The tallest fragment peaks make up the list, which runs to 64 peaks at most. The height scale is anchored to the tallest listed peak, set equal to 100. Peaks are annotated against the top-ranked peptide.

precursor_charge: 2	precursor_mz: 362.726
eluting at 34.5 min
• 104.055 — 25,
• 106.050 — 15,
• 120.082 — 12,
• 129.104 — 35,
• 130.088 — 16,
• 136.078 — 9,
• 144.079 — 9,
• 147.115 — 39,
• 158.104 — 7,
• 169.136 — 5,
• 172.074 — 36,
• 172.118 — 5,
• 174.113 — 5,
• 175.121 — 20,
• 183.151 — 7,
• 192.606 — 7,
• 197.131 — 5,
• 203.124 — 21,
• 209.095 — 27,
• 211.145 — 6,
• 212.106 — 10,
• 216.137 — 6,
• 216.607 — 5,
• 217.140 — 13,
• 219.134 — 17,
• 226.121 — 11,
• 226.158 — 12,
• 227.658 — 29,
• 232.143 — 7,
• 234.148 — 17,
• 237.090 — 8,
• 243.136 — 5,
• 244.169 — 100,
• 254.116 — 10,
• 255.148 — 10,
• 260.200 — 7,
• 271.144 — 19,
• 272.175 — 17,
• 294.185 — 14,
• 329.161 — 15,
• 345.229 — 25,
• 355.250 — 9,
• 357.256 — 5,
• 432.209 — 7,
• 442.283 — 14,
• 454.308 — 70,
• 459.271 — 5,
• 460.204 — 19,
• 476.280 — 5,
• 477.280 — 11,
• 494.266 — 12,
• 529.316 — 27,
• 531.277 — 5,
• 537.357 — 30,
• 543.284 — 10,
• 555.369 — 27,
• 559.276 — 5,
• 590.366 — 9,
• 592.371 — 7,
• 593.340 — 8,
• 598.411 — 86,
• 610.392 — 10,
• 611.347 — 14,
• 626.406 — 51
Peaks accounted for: {"y1-H2O": 129.10, "y1-NH3": 130.09, "a2": 144.08, "y1": 147.12, "b2": 172.07, "y2-H2O": 226.16, "y4++": 227.66, "y2": 244.17, "b3-NH3": 254.12, "b3": 271.14, "y3": 357.26, "y4": 454.31}
Top hit: NGVPLPK [0.99]
PTMs: none | Chemical formula: C33H57N9O9 | Monoisotopic mass: 723.4279 Da | Backbone bonds with an ion: 5 of 6 | Protein's organism: Carnobacterium divergens | Precursor neutral mass: 723.437 Da | Order taken from the database: N1-G2
Looks chimeric with: GRDMVSGLPR/3 at m/z 363.20, with y1 175.12, y2 272.18, b3 329.16, y4 442.28, b4 460.20, y5 529.32, b5 559.28

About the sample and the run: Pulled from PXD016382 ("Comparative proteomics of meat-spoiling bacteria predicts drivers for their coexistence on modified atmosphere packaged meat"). The protease here was trypsin. Measured on Q Exactive HF-X (HCD).